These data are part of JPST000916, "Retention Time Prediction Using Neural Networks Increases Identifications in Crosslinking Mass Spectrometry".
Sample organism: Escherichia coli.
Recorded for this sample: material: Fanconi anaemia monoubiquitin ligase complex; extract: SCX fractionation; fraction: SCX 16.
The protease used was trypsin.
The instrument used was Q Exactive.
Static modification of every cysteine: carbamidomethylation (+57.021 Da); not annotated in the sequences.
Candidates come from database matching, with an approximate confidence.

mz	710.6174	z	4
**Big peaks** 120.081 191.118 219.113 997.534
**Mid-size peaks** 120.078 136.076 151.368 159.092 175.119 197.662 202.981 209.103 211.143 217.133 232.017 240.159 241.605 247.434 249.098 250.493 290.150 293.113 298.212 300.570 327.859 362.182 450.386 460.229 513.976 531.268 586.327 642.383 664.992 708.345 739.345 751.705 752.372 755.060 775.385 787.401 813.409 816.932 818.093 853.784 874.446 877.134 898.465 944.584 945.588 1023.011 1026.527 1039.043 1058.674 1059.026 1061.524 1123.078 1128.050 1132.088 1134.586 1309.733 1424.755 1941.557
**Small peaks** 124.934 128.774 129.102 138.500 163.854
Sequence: FAALIAHAQEVVLYDHPLEM[Oxidation]DLTAR, 90%
Modified residues: oxidation on M20
Elemental formula: C128H199N33O38S
Monoisotopic mass: 2838.4375 Da
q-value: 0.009
Protein match: Protein FdhE (fdhE, Q8X8B9)
Protein positions: 56-80
Taxon: Escherichia coli
Order not shown by the fragments: F1-A2, H7-A8, Q9-H16, P17-A24
Identified fragments: immonium F 120.08; b2 219.11; a2 191.12; y9-CH4SO 997.53; immonium Y 136.08; y9 1061.52; b3 290.15; y19^3 751.71; y9^2 531.27; y23^3 874.45; y20^3 775.39; b11-NH3 1134.59; y17^2 1023.01; y1 175.12; int. ALI 298.21